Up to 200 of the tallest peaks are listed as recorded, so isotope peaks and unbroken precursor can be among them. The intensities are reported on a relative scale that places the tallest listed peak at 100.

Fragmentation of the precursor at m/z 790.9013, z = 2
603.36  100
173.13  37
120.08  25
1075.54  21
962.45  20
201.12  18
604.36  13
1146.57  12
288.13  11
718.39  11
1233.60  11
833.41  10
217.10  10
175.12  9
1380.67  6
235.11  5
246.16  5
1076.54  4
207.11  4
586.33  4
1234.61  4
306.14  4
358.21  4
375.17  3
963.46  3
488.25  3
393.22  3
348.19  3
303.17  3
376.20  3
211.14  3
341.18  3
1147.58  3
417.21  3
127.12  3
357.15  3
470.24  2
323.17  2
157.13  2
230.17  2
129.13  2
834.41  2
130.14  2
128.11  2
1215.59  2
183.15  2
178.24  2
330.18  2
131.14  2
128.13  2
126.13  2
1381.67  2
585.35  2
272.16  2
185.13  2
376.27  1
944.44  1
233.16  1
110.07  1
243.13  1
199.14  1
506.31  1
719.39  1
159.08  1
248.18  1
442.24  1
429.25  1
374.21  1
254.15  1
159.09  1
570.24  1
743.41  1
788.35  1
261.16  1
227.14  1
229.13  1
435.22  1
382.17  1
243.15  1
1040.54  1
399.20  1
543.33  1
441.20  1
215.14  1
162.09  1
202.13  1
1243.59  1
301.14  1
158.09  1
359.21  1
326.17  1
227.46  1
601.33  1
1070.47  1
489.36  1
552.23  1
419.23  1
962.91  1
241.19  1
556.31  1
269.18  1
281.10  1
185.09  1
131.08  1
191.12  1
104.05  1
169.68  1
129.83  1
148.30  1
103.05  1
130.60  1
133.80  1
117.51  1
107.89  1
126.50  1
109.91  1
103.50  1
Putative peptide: SIFSALEDDPLFAR
ID confidence: 99%
Modifications: none; Elemental formula: C72H109N17O23; Calculated monoisotopic mass: 1579.7882 Da; Precursor error: -0.1 ppm; Intensity explained: 87%; Bond coverage: 12 of 13; Protein: Acyl-coenzyme A oxidase (ACOX3, A0ABI7Z2U2); Protein positions: 50-63; Organism: Felis catus; Observed mass: 1579.788 Da; Residues whose order the peaks leave open: S1-I2
Identified fragments: 120.08: imm. F | 126.13: tag reporter | 127.12: tag reporter | 128.13: tag reporter | 129.13: tag reporter | 130.14: tag reporter | 131.08: internal SA-CO | 131.14: tag reporter | 157.13: internal AL-CO | 158.09: y1-NH3 | 159.08: internal SA | 173.13: a2 | 175.12: y1 | 183.15: internal PL-CO | 185.13: internal AL | 201.12: b2 | 202.13: b2 iso1 | 207.11: internal FS-CO | 211.14: internal PL | 215.14: internal LE-CO | 217.10: internal FS-H2O | 229.13: y2-NH3 | 233.16: internal IF-CO | 235.11: internal FS | 243.13: internal LE | 246.16: y2 | 254.15: internal SAL-H2O | 261.16: internal IF | 272.16: internal SAL | 288.13: internal FSA-H2O | 306.14: internal FSA | 326.17: internal DPL | 330.18: b3-H2O | 348.19: b3 | 358.21: internal PLF | 359.21: internal PLF iso1 | 376.20: y3-NH3 | 393.22: y3 | 417.21: y7^2 | 419.23: internal IFSA | 429.25: internal PLFA | 435.22: b4 | 441.20: internal DDPL | 488.25: b5-H2O | 506.31: y4 | 586.33: y5-NH3 | 603.36: y5 | 604.36: y5 iso1 | 718.39: y6 | 719.39: y6 iso1 | 833.41: y7 | 834.41: y7 iso1 | 944.44: y8-H2O | 962.45: y8 | 963.46: y8 iso1 | 1075.54: y9 | 1076.54: y9 iso1 | 1146.57: y10 | 1147.58: y10 iso1 | 1215.59: y11-H2O | 1233.60: y11 | 1234.61: y11 iso1 | 1380.67: y12 | 1381.67: y12 iso1

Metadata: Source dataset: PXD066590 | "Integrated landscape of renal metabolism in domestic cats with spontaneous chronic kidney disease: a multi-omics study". The sample was sourced from Felis catus. Conditions of this sample: material: kidney cortex. Digestion: trypsin. Analysis was carried out on Orbitrap Fusion Lumos.